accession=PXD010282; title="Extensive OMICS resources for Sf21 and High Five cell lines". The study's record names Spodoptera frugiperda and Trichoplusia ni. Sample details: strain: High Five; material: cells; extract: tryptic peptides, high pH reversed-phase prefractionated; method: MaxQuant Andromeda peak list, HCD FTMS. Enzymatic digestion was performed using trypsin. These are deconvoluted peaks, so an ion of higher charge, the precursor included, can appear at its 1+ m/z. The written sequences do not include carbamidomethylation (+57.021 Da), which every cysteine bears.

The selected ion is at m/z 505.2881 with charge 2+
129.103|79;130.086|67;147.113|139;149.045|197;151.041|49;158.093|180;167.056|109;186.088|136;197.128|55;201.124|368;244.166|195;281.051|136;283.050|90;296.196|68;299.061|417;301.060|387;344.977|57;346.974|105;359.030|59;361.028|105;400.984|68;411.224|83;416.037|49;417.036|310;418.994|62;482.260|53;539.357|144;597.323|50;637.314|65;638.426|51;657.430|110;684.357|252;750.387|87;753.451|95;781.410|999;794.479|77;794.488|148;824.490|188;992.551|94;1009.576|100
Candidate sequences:
1) NAADVPVVPK 99%
Chemical formula: C45H76N12O14
Monoisotopic mass: 1008.5604 Da
Cleavages seen: 6 of 9
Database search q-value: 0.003
Protein match: Zinc finger protein 830 (LOC113500668, A0A7E5WA28)
Organism: Trichoplusia ni
Precursor neutral mass: 1008.562 Da
Peak identities:
129.103|79 [y1-H2O];130.086|67 [y1-NH3];147.113|139 [y1];149.045|197 [unknown];151.041|49 [unknown];158.093|180 [a2];167.056|109 [unknown];186.088|136 [b2];197.128|55 [unknown];201.124|368 [unknown];244.166|195 [y2];281.051|136 [unknown];283.050|90 [unknown];296.196|68 [unknown];299.061|417 [unknown];301.060|387 [unknown];344.977|57 [unknown];346.974|105 [unknown];359.030|59 [unknown];361.028|105 [unknown];400.984|68 [unknown];411.224|83 [unknown];416.037|49 [unknown];417.036|310 [unknown];418.994|62 [unknown];482.260|53 [unknown];539.357|144 [y5];597.323|50 [unknown];637.314|65 [unknown];638.426|51 [y6];657.430|110 [unknown];684.357|252 [unknown];750.387|87 [unknown];753.451|95 [y7];781.410|999 [unknown];794.479|77 [unknown];794.488|148 [unknown];824.490|188 [y8];992.551|94 [unknown];1009.576|100 [precursor]